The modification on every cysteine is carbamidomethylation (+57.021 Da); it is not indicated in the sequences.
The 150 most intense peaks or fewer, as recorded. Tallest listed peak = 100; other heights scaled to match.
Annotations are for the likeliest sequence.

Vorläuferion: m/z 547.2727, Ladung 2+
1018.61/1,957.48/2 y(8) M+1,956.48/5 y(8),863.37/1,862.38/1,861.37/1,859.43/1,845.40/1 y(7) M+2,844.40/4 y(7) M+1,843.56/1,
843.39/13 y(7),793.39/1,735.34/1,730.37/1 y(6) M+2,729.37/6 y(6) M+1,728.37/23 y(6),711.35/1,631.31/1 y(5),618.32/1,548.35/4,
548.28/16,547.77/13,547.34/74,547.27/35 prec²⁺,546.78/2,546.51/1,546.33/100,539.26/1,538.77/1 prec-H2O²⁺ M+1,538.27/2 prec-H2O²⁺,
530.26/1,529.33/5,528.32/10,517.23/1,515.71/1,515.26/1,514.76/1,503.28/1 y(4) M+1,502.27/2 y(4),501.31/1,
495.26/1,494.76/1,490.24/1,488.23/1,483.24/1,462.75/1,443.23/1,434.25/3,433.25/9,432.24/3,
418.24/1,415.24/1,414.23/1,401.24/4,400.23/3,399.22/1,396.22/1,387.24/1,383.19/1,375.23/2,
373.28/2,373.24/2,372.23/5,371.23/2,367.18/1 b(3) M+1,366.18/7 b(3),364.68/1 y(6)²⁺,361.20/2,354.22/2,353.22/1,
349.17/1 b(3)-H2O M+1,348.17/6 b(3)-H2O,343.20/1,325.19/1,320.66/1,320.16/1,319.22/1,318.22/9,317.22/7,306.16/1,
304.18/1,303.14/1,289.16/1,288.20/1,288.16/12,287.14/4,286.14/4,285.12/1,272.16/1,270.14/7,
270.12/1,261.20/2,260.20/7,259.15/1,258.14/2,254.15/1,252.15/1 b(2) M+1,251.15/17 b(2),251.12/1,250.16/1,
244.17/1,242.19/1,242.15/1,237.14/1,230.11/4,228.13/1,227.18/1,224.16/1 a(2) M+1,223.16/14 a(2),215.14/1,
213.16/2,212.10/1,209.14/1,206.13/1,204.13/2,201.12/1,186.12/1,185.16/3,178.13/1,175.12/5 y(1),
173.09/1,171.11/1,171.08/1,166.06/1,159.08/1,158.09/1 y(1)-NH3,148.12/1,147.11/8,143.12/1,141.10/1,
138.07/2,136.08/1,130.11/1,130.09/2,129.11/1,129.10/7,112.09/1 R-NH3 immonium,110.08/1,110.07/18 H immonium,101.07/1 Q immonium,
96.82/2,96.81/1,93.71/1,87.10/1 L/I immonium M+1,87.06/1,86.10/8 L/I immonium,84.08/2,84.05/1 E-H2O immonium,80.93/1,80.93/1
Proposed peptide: HLDPEQQAR
Confidence: high, 98%
Calculated mass: 1092.5312 Da; Share of listed intensity explained: 31%; Observed mass: 1092.531 Da; Stretches of unproven order: Q6-A8

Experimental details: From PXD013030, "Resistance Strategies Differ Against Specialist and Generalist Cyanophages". The sample: organism: Synechococcus; treatment: uninfected. The digest was prepared with trypsin. Setup: Q Exactive, HCD.